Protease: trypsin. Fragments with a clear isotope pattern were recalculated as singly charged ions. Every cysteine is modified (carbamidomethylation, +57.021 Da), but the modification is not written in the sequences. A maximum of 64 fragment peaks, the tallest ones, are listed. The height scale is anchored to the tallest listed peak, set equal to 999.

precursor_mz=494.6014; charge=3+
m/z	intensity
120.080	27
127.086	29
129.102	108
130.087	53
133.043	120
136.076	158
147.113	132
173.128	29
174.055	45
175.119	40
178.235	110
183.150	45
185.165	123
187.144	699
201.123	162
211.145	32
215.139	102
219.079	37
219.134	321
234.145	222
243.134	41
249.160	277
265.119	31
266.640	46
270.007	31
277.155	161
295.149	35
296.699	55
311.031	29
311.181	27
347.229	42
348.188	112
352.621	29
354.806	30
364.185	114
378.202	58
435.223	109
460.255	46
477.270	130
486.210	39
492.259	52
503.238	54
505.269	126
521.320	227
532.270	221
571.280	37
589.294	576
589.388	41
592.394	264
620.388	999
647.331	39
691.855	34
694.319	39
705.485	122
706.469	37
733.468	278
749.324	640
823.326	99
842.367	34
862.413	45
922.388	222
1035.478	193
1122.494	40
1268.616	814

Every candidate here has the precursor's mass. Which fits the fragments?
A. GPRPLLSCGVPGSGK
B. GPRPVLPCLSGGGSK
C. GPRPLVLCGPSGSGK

Answer: C

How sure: 0.99
Marked peaks:
147.113,y(1)+
348.188,y(4)+
435.223,y(5)+
532.270,y(6)+
266.640,y(6)++
589.294,y(7)+
295.149,y(7)++
749.324,y(8)+
862.413,y(9)+
311.181,b(3)+
521.320,b(5)+
620.388,b(6)+
733.468,b(7)+
129.102,y(1)-H2O+
130.087,y(1)-NH3+
571.280,y(7)-H2O+
127.086,a(2)+
592.394,a(6)+
133.043,imm(C(cam))